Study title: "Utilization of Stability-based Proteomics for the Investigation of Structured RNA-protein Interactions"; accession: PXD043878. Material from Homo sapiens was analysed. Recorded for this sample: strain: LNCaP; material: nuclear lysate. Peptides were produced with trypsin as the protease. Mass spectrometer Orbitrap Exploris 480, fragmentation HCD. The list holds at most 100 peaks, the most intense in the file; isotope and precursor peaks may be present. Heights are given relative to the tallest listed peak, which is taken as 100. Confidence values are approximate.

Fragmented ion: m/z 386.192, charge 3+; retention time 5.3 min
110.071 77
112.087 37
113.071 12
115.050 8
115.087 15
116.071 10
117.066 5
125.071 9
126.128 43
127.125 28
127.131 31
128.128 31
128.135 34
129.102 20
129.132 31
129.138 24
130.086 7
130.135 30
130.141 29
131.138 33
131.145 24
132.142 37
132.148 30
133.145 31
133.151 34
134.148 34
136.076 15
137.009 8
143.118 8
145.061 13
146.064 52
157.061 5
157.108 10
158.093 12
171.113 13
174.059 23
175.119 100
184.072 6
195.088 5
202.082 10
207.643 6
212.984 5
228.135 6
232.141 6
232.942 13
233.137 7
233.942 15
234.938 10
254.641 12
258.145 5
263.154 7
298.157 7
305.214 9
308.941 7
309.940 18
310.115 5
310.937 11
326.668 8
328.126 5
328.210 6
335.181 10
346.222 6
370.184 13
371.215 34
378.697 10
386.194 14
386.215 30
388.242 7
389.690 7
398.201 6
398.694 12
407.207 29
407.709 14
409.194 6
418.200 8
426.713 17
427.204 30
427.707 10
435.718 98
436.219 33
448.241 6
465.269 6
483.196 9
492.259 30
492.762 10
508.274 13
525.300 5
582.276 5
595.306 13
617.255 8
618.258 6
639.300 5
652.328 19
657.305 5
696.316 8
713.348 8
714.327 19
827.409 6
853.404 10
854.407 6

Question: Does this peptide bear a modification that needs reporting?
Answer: Yes. Mods: acetylation on the N-terminus.

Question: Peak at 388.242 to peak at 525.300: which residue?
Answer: Gap 137.058: histidine (H), residue mass 137.059.

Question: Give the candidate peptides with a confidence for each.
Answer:
1) (ac)-MLGGSGSHGRR - 99%

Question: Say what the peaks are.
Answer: y1 175.119, y3 388.242, y4 525.300, y4(2+) 263.154, y6(2+) 335.181, y7(2+) 378.697, y8(2+) 407.207, y9(2+) 435.718, y10(2+) 492.259, b1 174.059, y1-18 157.108, y1-17 158.093, y3-17 371.215, y4-17 508.274, y4-17(2+) 254.641, y5-17 595.306, y5-17(2+) 298.157, y6-17 652.328, y6-17(2+) 326.668, y7-17(2+) 370.184, y8-18(2+) 398.201, y8-17(2+) 398.694, y9-17 853.404, y9-18(2+) 426.713, y9-17(2+) 427.204, a1 146.064, p(3+) 386.194, internal GG 115.050, internal GS-28 117.066, internal LG-28 143.118, internal GS 145.061, internal LG 171.113, internal GGS-18 184.072, internal HG 195.088, internal GGS 202.082, internal LGG 228.135, imm(H) 110.071, imm(R-17) 112.087, reporter ion 126.128, reporter ion 127.125, reporter ion 127.131, reporter ion 128.128, reporter ion 128.135, reporter ion 129.132, reporter ion 129.138, reporter ion 130.135, reporter ion 130.141, reporter ion 131.138, reporter ion 131.145, reporter ion 132.142, reporter ion 132.148, reporter ion 133.145, reporter ion 133.151, reporter ion 134.148, y8(2+) M+1 407.709, y9-17(2+) M+1 427.707, y9(2+) M+1 436.219, y10(2+) M+1 492.762, y9-17 M+1 854.407

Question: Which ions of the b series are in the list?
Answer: b1.

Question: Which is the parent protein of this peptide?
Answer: Isoform 3 of Caldesmon (CALD1, Q05682-3), residues 1 to 11.

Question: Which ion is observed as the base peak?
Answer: m/z 175.119 = y1; the last residue (R), charge 1+.

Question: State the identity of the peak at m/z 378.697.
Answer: m/z 378.697: y7(2+), the last 7 residues (SGSHGRR), charge 2+.